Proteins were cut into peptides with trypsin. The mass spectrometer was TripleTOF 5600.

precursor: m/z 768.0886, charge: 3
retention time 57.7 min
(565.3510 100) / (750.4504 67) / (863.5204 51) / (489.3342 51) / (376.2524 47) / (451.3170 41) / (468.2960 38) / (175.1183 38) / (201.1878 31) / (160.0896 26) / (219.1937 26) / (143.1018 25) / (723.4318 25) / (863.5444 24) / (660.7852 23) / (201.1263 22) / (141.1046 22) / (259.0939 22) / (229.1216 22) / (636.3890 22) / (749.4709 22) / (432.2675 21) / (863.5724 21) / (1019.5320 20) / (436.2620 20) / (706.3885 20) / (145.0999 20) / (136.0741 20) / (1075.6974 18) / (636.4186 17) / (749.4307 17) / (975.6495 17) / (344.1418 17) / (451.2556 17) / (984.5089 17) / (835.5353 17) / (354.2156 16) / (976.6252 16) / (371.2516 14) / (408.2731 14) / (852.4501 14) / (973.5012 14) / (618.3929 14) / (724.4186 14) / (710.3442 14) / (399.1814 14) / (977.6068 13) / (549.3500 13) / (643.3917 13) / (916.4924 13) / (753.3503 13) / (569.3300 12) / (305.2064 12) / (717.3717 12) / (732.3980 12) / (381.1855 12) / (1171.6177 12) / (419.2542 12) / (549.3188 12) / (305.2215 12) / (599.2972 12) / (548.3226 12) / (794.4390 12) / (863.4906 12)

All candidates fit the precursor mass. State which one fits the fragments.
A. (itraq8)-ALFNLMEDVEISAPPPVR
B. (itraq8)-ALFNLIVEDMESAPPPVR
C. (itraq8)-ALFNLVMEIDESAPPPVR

(itraq8)-ALFNLIVEDMESAPPPVR, choice B.

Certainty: 99%
Labelled peaks: 175.12 y1, 354.22 y3-NH3, 376.25 b1, 468.30 y4, 489.33 b2, 548.32 y5-NH3, 565.35 y5, 618.39 b3-H2O, 636.39 y6, 636.42 b3, 706.39 y7-NH3, 723.43 y7, 750.45 b4, 835.54 a5, 852.45 y8, 863.52 b5, 976.63 b6, 1075.70 b7